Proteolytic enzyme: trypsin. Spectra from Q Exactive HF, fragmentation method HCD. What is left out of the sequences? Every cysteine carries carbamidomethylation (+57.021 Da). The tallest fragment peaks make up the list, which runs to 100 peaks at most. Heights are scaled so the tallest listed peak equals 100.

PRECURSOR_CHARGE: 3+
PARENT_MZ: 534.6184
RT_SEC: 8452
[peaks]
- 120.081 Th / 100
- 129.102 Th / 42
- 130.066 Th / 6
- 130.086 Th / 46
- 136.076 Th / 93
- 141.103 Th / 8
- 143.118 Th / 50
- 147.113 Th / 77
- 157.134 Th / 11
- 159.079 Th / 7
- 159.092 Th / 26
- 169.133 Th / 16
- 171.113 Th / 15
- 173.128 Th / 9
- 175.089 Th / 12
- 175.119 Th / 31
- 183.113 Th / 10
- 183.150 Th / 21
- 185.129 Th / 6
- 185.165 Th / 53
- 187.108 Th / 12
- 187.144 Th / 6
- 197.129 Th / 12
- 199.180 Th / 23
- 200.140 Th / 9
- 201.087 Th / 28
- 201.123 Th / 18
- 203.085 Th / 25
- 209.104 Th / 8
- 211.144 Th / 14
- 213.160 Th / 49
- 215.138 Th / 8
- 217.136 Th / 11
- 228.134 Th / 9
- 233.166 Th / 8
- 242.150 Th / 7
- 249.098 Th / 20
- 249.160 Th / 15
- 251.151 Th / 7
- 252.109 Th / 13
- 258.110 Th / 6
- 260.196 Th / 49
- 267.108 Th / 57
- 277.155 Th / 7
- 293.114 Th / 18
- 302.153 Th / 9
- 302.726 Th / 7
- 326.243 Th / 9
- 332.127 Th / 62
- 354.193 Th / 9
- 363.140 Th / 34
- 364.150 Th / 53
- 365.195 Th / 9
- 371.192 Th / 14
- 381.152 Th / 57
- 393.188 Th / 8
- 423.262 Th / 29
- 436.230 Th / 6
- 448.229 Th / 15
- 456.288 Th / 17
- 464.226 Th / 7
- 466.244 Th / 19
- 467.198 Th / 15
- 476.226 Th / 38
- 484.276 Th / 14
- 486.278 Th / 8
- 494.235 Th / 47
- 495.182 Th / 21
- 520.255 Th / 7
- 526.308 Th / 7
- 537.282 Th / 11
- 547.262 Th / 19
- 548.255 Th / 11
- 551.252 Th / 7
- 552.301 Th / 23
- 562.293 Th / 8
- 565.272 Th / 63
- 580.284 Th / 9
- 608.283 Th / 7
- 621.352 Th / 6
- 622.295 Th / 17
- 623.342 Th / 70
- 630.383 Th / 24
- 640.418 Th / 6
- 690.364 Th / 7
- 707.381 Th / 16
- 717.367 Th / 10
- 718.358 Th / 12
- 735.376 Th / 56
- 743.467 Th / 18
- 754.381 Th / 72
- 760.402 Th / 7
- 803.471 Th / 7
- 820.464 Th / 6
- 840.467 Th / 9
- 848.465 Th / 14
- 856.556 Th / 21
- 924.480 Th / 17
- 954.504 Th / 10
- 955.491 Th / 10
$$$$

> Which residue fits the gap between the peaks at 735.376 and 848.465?
With a residue mass of 113.084, leucine or isoleucine (L/I) matches the gap of 113.089.

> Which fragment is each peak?
147.113 y1 +K, 260.196 y2 +I, 423.262 y3 +Y, 552.301 y4 +E, 623.342 y5 +A, 754.381 y6 +M, 924.480 y8 +GI, 267.108 b2 +EH, 381.152 b3 +N, 494.235 b4 +L, 565.272 b5 +A, 735.376 b7 +LG, 848.465 b8 +I, 129.102 y1-H2O, 130.086 y1-NH3, 249.098 b2-H2O, 363.140 b3-H2O, 476.226 b4-H2O, 547.262 b5-H2O, 717.367 b7-H2O, 718.358 b7-NH3, 466.244 a4, 707.381 a7, 820.464 a8, 143.118 internal LG-CO, 157.134 internal LA-CO, 171.113 internal LG, 175.089 internal MA-CO, 185.129 internal LA, 200.140 internal NL-CO, 201.087 internal AE, 203.085 internal MA, 228.134 internal NL, 242.150 internal ALG, 249.160 internal YI-CO, 252.109 internal HN, 277.155 internal YI, 293.114 internal EY, 302.153 internal GIM, 332.127 internal MAE, 364.150 internal AEY, 365.195 internal HNL, 436.230 internal HNLA, 136.076 immonium Y

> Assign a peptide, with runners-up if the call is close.
EHNLALGIMAEYIK (confident, 99%)

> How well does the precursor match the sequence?
Compared with the calculated m/z (534.6167), the error amounts to +3.2 ppm.

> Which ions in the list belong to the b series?
b2, b3, b4, b5, b7 and b8.